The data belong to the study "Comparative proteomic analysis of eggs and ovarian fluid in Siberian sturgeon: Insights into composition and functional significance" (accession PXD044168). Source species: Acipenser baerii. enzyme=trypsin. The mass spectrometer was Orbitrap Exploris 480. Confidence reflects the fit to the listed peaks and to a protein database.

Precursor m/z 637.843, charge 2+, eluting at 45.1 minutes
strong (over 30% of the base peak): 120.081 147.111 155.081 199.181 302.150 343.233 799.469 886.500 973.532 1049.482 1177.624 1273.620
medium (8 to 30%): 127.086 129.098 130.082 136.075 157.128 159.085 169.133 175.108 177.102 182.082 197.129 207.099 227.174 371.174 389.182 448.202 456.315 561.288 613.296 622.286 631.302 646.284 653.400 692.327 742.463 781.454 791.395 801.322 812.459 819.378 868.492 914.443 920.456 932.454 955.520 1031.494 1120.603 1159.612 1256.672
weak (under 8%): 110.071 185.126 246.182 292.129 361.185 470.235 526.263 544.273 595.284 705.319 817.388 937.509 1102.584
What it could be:
1) PGFSSGASQLPVK: 99%
Elemental formula: C57H91N15O18; Calculated mass: 1273.6667 Da; Share of listed intensity explained: 56%; Neutral mass: 1273.671 Da
Fragment ions:
147.111 → y1
246.182 → y2
343.233 → y3
456.315 → y4
799.469 → y8
886.500 → y9
973.532 → y10
1120.603 → y11
1177.624 → y12
155.081 → b2
302.150 → b3
389.182 → b4
932.454 → b10
653.400 → y6-H2O
781.454 → y8-H2O
868.492 → y9-H2O
955.520 → y10-H2O
1102.584 → y11-H2O
1159.612 → y12-H2O
371.174 → b4-H2O
914.443 → b10-H2O
127.086 → a2
361.185 → a4
169.133 → int(PV-CO)
197.129 → int(PV)
292.129 → int(GFS)
120.081 → F immonium